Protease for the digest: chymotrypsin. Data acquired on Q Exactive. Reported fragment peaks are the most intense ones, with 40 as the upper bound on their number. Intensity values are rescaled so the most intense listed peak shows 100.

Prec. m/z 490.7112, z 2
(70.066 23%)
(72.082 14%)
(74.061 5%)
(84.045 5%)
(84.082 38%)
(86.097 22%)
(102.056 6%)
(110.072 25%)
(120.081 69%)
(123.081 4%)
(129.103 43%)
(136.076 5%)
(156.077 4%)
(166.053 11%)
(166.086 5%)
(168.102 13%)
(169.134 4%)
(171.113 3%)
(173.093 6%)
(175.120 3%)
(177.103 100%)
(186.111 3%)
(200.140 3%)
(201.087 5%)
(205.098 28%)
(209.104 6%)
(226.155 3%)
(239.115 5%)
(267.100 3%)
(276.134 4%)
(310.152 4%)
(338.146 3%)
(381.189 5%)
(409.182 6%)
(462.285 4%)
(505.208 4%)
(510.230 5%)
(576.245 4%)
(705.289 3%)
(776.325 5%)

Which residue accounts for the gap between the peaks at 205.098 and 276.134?
Gap of 71.036 observed, consistent with residue mass 71.037 for alanine (A).

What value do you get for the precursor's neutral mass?
A neutral mass of 979.408 Da follows from (m/z − 1.00728) × 2.

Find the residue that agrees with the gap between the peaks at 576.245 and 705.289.
With a residue mass of 129.043, glutamate (E) matches the gap of 129.044.

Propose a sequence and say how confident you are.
{"GFAEAHTTM(+15.99)": "secure"}

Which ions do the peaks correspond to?
166.053 = y1; 267.100 = y2; 505.208 = y4; 576.245 = y5; 705.289 = y6; 776.325 = y7; 205.098 = b2; 276.134 = b3; 177.103 = a2; 173.093 = int. AE-CO; 201.087 = int. AE; 209.104 = int. AH; 239.115 = int. HT; 310.152 = int. AHT; 338.146 = int. EAH; 409.182 = int. AEAH; 74.061 = imm. T; 84.045 = imm. E-H2O; 102.056 = imm. E; 110.072 = imm. H; 120.081 = imm. F

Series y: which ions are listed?
y1, y2, y4, y5, y6 and y7.